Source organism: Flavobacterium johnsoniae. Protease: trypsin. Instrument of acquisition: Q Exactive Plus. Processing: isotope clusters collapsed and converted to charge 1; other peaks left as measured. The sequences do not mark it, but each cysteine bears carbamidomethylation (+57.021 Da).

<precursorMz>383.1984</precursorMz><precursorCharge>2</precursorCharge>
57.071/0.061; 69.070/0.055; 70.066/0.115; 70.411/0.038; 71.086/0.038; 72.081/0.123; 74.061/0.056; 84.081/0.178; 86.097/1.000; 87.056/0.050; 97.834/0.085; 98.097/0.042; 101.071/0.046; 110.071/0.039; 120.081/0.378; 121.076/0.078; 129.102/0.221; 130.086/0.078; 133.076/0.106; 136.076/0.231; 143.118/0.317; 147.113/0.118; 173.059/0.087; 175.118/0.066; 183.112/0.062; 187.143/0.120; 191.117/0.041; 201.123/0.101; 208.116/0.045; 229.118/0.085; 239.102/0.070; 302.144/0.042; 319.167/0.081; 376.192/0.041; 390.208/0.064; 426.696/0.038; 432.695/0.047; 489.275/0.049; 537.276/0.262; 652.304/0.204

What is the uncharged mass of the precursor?
764.382 Da = 2 × (m/z − 1.00728).

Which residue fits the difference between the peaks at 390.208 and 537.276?
It works out to 147.068, which fits phenylalanine (F) (residue mass 147.068).

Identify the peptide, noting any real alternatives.
IDFASGR [almost certain, 99%]

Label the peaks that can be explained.
86.097 = imm L/I | 120.081 = imm F | 175.118 = y1+ | 201.123 = a2+ | 229.118 = b2+ | 302.144 = y3-NH3+ | 390.208 = y4+ | 537.276 = y5+ | 652.304 = y6+

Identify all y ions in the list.
y1, y4, y5 and y6.

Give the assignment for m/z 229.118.
The peak at m/z 229.118 is assigned to b2+, which represents the first 2 residues (ID), charge 1+.

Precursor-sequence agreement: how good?
The mass error is +0.7 ppm, as the calculated m/z is 383.1981.